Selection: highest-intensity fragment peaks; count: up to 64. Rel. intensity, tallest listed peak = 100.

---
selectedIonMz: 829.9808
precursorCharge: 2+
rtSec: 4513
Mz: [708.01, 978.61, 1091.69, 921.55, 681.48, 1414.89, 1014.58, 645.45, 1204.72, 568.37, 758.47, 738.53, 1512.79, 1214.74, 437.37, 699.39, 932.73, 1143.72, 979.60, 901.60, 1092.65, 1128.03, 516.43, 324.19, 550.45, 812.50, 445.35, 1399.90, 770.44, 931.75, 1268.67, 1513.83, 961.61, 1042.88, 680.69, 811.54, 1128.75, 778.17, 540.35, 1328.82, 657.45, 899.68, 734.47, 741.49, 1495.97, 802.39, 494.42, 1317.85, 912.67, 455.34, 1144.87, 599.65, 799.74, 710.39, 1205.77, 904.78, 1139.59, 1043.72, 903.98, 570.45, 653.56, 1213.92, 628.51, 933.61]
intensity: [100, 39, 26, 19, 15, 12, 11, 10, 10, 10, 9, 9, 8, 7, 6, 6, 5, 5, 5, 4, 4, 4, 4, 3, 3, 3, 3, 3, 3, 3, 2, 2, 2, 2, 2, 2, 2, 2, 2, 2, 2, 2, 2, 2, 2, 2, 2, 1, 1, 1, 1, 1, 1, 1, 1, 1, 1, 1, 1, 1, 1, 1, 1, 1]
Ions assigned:
y4 445.35
y5 +A 516.43
y6 +E 645.45
y7 +L 758.47
y8 +Y 921.55
y9 +G 978.61
y10 +I 1091.69
y11 +I 1204.72
y13 +PI 1414.89
y13^2 708.01
b5 568.37
b6 +I 681.48
b7 +G 738.53
b8 +Y 901.60
b9 +L 1014.58
b10 +E 1143.72
b11 +A 1214.74
b12 +N 1328.82
b13 +A 1399.90
b14 +I 1512.79
y9-NH3 961.61
b3-H2O 324.19
b4-H2O 437.37
b5-H2O 550.45
y9 iso1 979.60
y10 iso1 1092.65
b10 iso1 1144.87
y11 iso1 1205.77
b14 iso1 1513.83
Suggested sequence: LMPIIIGYLEANAIK
Chance of being right: 0.99
Calculated monoisotopic mass: 1657.9477 Da
Mass error: -0.4 ppm
Explained intensity: 83%
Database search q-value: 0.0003
Neutral mass: 1657.947 Da

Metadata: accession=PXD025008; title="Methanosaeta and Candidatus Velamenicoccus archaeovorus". Experimental condition: run type: fraction series; organism: Methanosaeta and Candidatus Velamenicoccus archaeovorus (enrichment culture); material: cells; medium: methanogenic medium with limonene as carbon source; extract: 10 000 S pellet (10kS cells); fraction: gel slice 10. Digestion was done with trypsin. Peptides were fragmented with CID and the spectra were recorded on LTQ Orbitrap Velos. Low-resolution MS/MS; allow 0.5 m/z on fragment masses.